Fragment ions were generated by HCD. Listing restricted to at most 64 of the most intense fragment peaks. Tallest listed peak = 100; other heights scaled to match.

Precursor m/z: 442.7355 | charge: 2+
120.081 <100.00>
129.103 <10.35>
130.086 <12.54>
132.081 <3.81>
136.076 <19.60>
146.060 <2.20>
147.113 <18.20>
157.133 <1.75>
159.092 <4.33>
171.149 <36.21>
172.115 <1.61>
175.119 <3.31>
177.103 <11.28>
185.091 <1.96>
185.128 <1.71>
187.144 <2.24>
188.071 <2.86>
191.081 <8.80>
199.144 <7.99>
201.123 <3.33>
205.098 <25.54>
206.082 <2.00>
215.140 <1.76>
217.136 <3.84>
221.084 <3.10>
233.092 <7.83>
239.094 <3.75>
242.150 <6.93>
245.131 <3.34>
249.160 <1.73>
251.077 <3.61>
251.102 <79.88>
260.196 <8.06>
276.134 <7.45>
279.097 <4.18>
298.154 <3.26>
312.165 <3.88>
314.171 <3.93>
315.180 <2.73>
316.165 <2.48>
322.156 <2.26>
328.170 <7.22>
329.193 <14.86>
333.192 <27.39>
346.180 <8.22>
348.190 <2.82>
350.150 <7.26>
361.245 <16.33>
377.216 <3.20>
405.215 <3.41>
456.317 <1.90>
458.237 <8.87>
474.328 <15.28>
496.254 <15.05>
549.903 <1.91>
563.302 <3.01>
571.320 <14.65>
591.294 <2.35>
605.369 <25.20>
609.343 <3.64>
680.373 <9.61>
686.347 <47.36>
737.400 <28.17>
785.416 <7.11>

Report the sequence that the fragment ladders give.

The uncharged mass of the precursor at m/z 442.7355 (2+) is 883.456 Da.

y ladder, read from the C-terminal end, beginning with water plus a proton (19.018):
y1 147.113: +128.095 = K
y2 333.192: +186.079 = W
y3 496.254: +163.062 = Y
y4 609.343: +113.089 = L/I
y5 680.373: +71.030 = A
y6 737.400: +57.027 = G
Delta mass, final y ion to intact peptide (MH+): 147.06 = F

b-ion series, N-terminus onward, starting at 1.007 (a proton):
b2 205.098: +204.091 = a mass that would fit F + G
b3 276.134: +71.036 = A

Peptide: FGALYWK | calculated mass: 883.459 Da. The masses do not tell L from I, so that choice is not read from the ladders.

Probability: 99%
Peak identities: 120.08 is immonium F, 129.10 is y1-H2O, 130.09 is y1-NH3, 136.08 is immonium Y, 147.11 is y1, 157.13 is internal AL-CO, 159.09 is immonium W, 177.10 is a2, 185.13 is internal AL, 205.10 is b2, 242.15 is internal GAL, 276.13 is b3, 315.18 is y2-H2O, 316.17 is y2-NH3, 322.16 is internal YW-CO, 333.19 is y2, 348.19 is internal ALY, 350.15 is internal YW, 405.22 is internal GALY, 496.25 is y3, 609.34 is y4, 680.37 is y5, 737.40 is y6